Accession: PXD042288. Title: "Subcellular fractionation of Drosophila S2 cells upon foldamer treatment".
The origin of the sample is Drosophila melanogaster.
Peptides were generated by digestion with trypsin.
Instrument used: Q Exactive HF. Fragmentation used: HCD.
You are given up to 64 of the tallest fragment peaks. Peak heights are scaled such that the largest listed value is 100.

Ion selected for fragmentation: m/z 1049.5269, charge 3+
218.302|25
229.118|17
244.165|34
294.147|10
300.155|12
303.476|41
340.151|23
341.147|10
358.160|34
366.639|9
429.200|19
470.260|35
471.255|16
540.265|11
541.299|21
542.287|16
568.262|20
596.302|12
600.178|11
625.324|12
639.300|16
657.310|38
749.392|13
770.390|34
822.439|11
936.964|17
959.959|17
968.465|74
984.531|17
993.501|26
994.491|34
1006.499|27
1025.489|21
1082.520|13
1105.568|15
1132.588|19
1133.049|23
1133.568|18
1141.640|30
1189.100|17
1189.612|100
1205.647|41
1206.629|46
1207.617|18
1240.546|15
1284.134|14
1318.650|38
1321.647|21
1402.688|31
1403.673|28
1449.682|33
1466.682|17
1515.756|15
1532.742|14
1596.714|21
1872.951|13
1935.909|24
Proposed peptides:
1. EVELDAILTLNPELM[Oxidation]QDTVEQHAAPEPK 0.99
Precursor mass error: +3.2 ppm
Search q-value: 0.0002
Source protein: Kinesin-like protein Klp10A (Klp10A, Q960Z0)
Organism: Drosophila melanogaster
Measured neutral mass: 3145.559 Da
Ions assigned: 229.118 b2, 244.165 y2, 300.155 int. LDA, 340.151 b3-H2O, 341.147 int. NPE, 358.160 b3, 429.200 int. ELDA, 470.260 y4, 541.299 y5, 568.262 b5-H2O, 639.300 b6-H2O, 657.310 b6, 749.392 y7, 770.390 b7, 959.959 y17-NH3++, 968.465 y17++, 984.531 b9, 1006.499 y9, 1025.489 y18++, 1105.568 y10, 1189.100 y21++, 1206.629 y11, 1321.647 y12, 1449.682 y13, 1532.742 y14-CH4SO, 1596.714 y14, 1935.909 y17